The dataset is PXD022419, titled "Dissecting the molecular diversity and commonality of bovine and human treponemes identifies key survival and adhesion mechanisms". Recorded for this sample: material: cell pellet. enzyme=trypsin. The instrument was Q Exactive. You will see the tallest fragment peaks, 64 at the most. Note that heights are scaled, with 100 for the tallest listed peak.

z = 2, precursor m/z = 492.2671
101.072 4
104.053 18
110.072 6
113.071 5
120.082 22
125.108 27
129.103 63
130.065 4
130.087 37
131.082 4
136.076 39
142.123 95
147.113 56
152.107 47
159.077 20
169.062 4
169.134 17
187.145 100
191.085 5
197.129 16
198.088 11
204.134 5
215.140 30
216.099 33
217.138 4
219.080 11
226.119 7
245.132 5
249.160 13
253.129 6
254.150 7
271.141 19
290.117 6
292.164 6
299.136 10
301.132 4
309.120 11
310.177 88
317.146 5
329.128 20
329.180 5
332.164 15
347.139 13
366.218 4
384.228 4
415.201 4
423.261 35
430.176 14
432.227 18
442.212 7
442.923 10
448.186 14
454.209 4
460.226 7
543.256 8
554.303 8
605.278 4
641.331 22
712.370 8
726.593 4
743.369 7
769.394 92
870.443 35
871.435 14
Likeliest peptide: LTGASMLYK
Chance of being right: 0.99
PTMs: none | Calculated monoisotopic mass: 982.5158 Da | Precursor error: +4.0 ppm | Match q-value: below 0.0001 | Source protein: Tetratricopeptide repeat protein (FUT82_15070, A0A0B7GWD4) | Protein positions: 154-162 | Precursor neutral mass: 982.520 Da | Order not fixed by the main ion series: none
Peaks accounted for:
M immonium: 104.053
y1-H2O: 129.103
y1-NH3: 130.087
internal TG-CO: 131.082
Y immonium: 136.076
y1: 147.113
internal TG: 159.077
a2: 187.145
internal SM-CO: 191.085
b2-H2O: 197.129
internal GAS-H2O: 198.088
b2: 215.140
internal GAS: 216.099
internal ML-CO: 217.138
internal SM: 219.080
internal ML: 245.132
b3-H2O: 254.150
internal ASM: 290.117
y2-H2O: 292.164
y2: 310.177
internal TGAS: 317.146
internal SML: 332.164
internal GASM: 347.139
y3: 423.261
b6-H2O: 543.256
y4: 554.303
y5: 641.331
y6: 712.370
y7: 769.394
y8: 870.443